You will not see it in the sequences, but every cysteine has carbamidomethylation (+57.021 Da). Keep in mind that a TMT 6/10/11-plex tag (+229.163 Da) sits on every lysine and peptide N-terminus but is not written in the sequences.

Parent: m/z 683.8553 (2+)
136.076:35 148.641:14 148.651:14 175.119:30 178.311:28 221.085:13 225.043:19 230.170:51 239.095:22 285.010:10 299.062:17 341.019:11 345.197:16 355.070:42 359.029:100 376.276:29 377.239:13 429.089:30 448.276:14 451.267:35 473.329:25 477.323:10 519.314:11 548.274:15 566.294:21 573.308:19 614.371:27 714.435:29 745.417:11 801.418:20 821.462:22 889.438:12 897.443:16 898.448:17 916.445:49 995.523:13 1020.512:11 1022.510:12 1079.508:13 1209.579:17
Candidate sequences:
1) DVEIDDYLR (confident, 99%)
PTMs: only the fixed ones | Chemical formula: C57[13C]4H96N13[15N]O21 | Theoretical neutral mass: 1365.6979 Da | Mass error: -1.4 ppm | Explained intensity: 33% | Cleavages seen: 6 of 8 | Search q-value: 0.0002 | Observed mass: 1365.696 Da
Matched peaks:
* 230.170 = cleaved tag
* 916.445 = b6
* 136.076 = immonium Y
* 451.267 = y3
* 175.119 = y1
* 566.294 = y4
* 801.418 = b5
* 573.308 = b3
* 345.197 = b1
* 1079.508 = b7
* 1022.510 = y8

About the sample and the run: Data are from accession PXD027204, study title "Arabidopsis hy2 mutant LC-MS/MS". Species of origin: Arabidopsis thaliana. Recorded for this sample: strain: Col-4; material: seedlings; genotype: wild type; medium: half-strength Murashige and Skoog, 1% sucrose, agar; fraction: 5. Digestion of the proteins employed trypsin. Fragment spectra were generated by HCD and measured on Orbitrap Fusion Lumos.